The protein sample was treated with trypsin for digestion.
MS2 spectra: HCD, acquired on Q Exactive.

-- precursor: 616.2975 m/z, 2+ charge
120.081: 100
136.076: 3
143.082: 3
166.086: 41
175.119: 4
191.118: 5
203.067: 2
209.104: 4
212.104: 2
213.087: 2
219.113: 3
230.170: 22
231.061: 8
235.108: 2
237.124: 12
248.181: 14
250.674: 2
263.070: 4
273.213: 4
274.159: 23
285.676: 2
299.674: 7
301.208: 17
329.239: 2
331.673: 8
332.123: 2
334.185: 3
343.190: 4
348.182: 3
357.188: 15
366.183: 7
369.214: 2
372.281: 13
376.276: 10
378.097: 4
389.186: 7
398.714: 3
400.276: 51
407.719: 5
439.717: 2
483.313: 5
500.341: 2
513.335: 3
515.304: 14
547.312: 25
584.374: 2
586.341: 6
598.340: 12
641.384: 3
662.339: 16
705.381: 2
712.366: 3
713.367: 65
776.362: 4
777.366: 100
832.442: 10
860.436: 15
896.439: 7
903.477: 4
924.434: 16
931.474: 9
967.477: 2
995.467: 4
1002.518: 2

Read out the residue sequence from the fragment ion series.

Neutral precursor mass: 1230.580 Da, from m/z 616.2975 at charge 2+.

From a start of one proton (1.007), the b ions read from the N-terminal end:
b1 301.208: +300.201 = A with the terminal +229.16
b2 400.276: +99.068 = V
b3 547.312: +147.036 = M(+15.99)
b4 662.339: +115.027 = D
b5 777.366: +115.027 = D
b6 924.434: +147.068 = F
b7 995.467: +71.033 = A
Last b ion to whole peptide (MH+, less water): 218.11 = maybe A + F; order not shown

Result: [TMT6plex]-AVM[Oxidation]DDFA<218.11>, incomplete where a mass is shown.

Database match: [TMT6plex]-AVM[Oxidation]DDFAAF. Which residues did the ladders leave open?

218.11 Da is AF, whose residues add up to 218.106.
Whole peptide: calculated 1230.579 Da, measured 1230.580.

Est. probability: 99%
Peak annotations:
imm F: 120.08
b5: 777.37
b5-CH4SO: 713.37
b2: 400.28
y1: 166.09
b3: 547.31
tag ion: 230.17
b1: 301.21
b6: 924.43
b4: 662.34
b6-CH4SO: 860.44
a2: 372.28
b4-CH4SO: 598.34
y2: 237.12
b7-CH4SO: 931.47
int. DD: 231.06
a6: 896.44
b3-CH4SO: 483.31
a1: 273.21
int. M[Oxidation]D: 263.07
int. M[Oxidation]DD: 378.10
b7: 995.47
y2-H2O: 219.11
int. AA: 143.08
int. DD-CO: 203.07
a7: 967.48